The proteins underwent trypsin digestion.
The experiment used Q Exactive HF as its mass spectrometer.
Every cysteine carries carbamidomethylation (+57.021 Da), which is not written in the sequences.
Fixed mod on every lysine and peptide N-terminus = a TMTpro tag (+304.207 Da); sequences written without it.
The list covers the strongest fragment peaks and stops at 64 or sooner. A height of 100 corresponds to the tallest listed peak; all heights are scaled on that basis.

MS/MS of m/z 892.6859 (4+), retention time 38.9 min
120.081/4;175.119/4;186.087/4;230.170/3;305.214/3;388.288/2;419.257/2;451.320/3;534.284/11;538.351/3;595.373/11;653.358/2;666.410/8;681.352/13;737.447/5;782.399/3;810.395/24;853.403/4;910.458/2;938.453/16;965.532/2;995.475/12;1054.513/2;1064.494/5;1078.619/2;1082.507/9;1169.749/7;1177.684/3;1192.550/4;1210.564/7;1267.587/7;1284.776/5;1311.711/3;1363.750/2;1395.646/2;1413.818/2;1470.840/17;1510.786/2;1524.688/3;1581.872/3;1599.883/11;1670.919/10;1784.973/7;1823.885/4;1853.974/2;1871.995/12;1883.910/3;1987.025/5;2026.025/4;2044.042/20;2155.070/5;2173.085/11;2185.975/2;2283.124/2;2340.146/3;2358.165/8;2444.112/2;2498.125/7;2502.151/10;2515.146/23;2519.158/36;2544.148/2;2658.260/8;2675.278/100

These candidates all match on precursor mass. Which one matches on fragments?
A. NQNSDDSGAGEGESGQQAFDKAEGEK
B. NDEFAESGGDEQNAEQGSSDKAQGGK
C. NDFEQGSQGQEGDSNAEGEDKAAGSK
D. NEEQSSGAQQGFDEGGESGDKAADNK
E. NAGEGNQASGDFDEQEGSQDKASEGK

Select C (NDFEQGSQGQEGDSNAEGEDKAAGSK). The number of matched b and y ions is 2 for A, 5 for B, 28 for C, 2 for D and 4 for E.

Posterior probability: 99%
Interpreted peaks: 810.395 (b4+), 2044.042 (y15+), 1470.840 (y9+), 938.453 (b5+), 681.352 (b3+), 995.475 (b6+), 1871.995 (y13+), 1599.883 (y10+), 2173.085 (y16+), 595.373 (y3+), 534.284 (b2+), 1670.919 (y11+), 1082.507 (b7+), 666.410 (y4+), 2358.165 (y18+), 1169.749 (y6+), 1784.973 (y12+), 1267.587 (b9+), 1210.564 (b8+), 1284.776 (y7+), 737.447 (y5+), 1064.494 (b7-H2O+), 1987.025 (y14+), 2155.070 (y16-H2O+), 120.081 (immonium F), 1192.550 (b8-H2O+), 186.087 (int QG), 2026.025 (y15-H2O+), 2340.146 (y18-H2O+), 451.320 (y1+), 1524.688 (b11+), 538.351 (y2+), 782.399 (a4+), 1581.872 (y10-H2O+), 305.214 (intact tag), 2283.124 (y17-H2O+), 910.458 (a5+), 1395.646 (b10+), 1413.818 (y8+), 653.358 (a3+), 1054.513 (a7+), 419.257 (b1+), 1853.974 (y13-H2O+)